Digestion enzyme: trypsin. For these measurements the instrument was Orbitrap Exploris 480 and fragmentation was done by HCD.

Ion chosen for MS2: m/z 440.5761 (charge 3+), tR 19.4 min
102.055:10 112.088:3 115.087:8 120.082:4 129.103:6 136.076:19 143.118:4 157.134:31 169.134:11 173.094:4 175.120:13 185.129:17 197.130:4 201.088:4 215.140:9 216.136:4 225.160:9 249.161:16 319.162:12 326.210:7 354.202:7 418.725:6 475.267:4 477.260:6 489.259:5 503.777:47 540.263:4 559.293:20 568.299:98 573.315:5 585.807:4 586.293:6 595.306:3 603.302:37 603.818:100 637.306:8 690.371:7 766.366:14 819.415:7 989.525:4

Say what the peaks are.
y1 +R at 175.120 | y5 2+ at 354.202 | y6 2+ +E at 418.725 | y7 2+ +L at 475.267 | y8 2+ +G at 503.777 | y9 2+ +E at 568.299 | y10 2+ +A at 603.818 | b2 +LA at 185.129 | y3-NH3 at 477.260 | y5-NH3 at 690.371 | y6-NH3 at 819.415 | y8-NH3 at 989.525 | y9-H2O 2+ at 559.293 | b6-H2O at 595.306 | a2 at 157.134 | internal-AE-CO at 173.094 | internal-AE at 201.088 | imm(E) at 102.055 | imm(R-NH3) at 112.088 | imm(Y) at 136.076

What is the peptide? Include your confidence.
LAEGLENVYRR - 99%

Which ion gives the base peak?
It is y10 2+ at m/z 603.818: the last 10 residues (AEGLENVYRR), charge 2+.

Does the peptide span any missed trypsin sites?
The enzyme failed to cut after R10, giving a count of 1.